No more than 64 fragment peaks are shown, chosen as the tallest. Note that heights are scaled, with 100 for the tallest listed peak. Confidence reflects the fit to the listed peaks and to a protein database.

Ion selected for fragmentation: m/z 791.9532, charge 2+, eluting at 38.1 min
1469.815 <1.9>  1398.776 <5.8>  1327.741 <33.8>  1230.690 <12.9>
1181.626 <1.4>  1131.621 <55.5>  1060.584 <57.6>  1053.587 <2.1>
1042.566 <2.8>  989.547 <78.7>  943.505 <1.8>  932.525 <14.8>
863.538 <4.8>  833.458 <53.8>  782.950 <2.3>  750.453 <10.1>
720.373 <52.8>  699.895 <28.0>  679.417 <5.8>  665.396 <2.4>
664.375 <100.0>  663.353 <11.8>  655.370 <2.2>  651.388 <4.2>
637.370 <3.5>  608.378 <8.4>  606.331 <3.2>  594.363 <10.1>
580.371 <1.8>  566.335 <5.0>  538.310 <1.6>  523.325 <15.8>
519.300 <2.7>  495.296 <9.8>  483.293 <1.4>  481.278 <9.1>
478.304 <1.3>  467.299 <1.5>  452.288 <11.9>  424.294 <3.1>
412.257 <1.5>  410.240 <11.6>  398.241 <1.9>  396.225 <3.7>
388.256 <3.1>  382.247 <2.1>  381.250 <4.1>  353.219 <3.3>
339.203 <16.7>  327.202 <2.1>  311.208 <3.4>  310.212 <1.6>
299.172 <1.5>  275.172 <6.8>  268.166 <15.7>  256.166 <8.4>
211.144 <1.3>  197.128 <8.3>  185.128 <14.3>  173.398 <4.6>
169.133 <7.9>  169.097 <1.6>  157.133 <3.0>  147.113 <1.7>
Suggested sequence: IAAPVAAGVLGGSMLGAK [0.99]
Modifications: none | Chemical formula: C70H123N19O20S | Backbone bonds with an ion: 16 of 17 | From protein: Probable membrane transporter protein (FEAC_19270, A0A0D8FVP8) | Protein positions: 251-268 | Species: Ferrimicrobium acidiphilum | Order taken from the database: G16-A17
Annotated peaks: y1 147.11, a2 157.13, int. AP 169.10, int. PV-CO 169.13, b2 185.13, int. PV 197.13, b3 256.17, int. APV 268.17, y3 275.17, int. VAAG 299.17, int. GVLG 327.20, int. AAPV 339.20, b4 353.22, y4 388.26, int. PVAAG 396.23, a5 424.29, b5 452.29, int. PVAAGV 495.30, y5 519.30, b6 523.33, b7 594.36, y6 606.33, b8 651.39, y15-H2O(2+) 655.37, y7 663.35, y15(2+) 664.38, y16(2+) 699.90, y8 720.37, b9 750.45, p-H2O(2+) 782.95, y9 833.46, b10 863.54, y10 932.53, y11 989.55, y12-H2O 1042.57, y12 1060.58, y13 1131.62, y14 1230.69, y15 1327.74, y16 1398.78, y17 1469.82

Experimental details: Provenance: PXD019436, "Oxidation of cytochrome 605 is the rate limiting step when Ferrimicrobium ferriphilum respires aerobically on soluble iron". The biological material was derived from Ferrimicrobium acidiphilum DSM 19497. The sample: run type: fraction series; strain: DSM 19497; material: cells; fraction: basic reverse phase fraction 04. Proteolysis was carried out with trypsin. Fragmentation was carried out by HCD, with Orbitrap Fusion as the instrument.